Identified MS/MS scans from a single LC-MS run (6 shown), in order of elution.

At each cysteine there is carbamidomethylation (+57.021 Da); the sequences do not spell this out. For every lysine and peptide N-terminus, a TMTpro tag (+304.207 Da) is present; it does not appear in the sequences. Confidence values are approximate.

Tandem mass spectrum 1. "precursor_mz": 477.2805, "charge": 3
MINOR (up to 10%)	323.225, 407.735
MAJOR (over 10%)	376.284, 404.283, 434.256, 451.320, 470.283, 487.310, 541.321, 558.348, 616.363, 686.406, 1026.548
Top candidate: VPDQGAAGVRR, 0.90
Error: +5.2 ppm
Marked peaks: 404.28 = b1, 616.36 = b3, 1026.55 = y10, 541.32 = y5-NH3, 470.28 = y4-NH3, 686.41 = y7, 376.28 = a1, 558.35 = y5, 487.31 = y4, 407.74 = y8 2+

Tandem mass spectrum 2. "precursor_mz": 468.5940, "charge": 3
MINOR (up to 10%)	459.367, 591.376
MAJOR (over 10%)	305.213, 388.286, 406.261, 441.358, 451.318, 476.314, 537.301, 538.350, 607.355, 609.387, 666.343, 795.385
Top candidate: TMEEASK, 0.99
Error: -1.5 ppm
Marked peaks: 538.35 = y2, 451.32 = y1, 795.39 = b4, 666.34 = b3, 537.30 = b2, 406.26 = b1, 305.21 = whole tag, 609.39 = y3, 591.38 = y3-H2O

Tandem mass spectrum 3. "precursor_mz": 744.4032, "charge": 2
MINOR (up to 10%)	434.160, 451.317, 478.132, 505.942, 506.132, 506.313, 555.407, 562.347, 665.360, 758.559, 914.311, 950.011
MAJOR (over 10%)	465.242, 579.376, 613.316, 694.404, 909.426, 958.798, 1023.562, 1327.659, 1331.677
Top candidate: CISEDQK, 0.98
Error: -1.9 ppm
Marked peaks: 579.38 = y2, 909.43 = b5, 465.24 = b1, 1023.56 = y6, 694.40 = y3, 451.32 = y1, 665.36 = b3, 562.35 = y2-NH3

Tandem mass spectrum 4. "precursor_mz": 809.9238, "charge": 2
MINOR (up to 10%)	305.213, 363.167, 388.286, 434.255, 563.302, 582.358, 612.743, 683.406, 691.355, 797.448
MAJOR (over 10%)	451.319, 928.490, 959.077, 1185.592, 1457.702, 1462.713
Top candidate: EEQMNTMK, 0.99
Error: -1.3 ppm
Marked peaks: 1185.59 = y7, 451.32 = y1, 928.49 = y5, 691.36 = b3, 683.41 = y3, 563.30 = b2, 797.45 = y4, 434.26 = b1, 305.21 = whole tag, 582.36 = y2

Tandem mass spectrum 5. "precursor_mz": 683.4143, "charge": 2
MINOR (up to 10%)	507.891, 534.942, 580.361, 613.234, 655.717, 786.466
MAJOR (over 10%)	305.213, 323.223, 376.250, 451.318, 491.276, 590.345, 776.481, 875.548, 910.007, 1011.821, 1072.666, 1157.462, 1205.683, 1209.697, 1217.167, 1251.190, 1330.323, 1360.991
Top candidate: ADVPVEK, 0.95
Error: -1.5 ppm
Marked peaks: 776.48 = y4, 491.28 = b2, 590.35 = b3, 875.55 = y5, 451.32 = y1, 305.21 = whole tag, 376.25 = b1, 786.47 = b5, 580.36 = y2

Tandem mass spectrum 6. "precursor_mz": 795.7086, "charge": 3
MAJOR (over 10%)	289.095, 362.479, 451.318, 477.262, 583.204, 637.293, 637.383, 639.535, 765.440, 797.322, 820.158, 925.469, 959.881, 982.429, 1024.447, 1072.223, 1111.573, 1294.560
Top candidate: GDCCINYSSVCQGEK, 0.99
Error: -0.7 ppm
Marked peaks: 925.47 = y5, 1024.45 = b6, 637.38 = y3, 451.32 = y1, 797.32 = b4, 1111.57 = y7, 765.44 = y4, 289.10 = int(CQ), 637.29 = b3, 477.26 = b2

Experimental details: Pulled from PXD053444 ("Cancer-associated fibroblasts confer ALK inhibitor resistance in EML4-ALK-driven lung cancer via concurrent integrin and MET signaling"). The sample was sourced from Homo sapiens. The study asks how cancer-associated fibroblasts make EML4-ALK-driven non-small cell lung cancer cells resistant to ALK kinase inhibitors. Cell-type-specific labelling with amino acid precursors (CTAP) was combined with TMTpro 16-plex expression proteomics to compare cancer cells in monoculture and in coculture with fibroblasts, treated with vehicle (DMSO) or an ALK inhibitor, with 4 replicates each. All runs here are high-pH fractions of one multiplexed pool. Sample details: run type: fraction series; extract: whole proteome (no phospho-enrichment); tmt channels: vehicle (DMSO) or ALK inhibitor (AL1), monoculture or coculture with fibroblasts, 4 replicates each; fraction: 10. The protein sample was treated with trypsin for digestion. Measured on Q Exactive.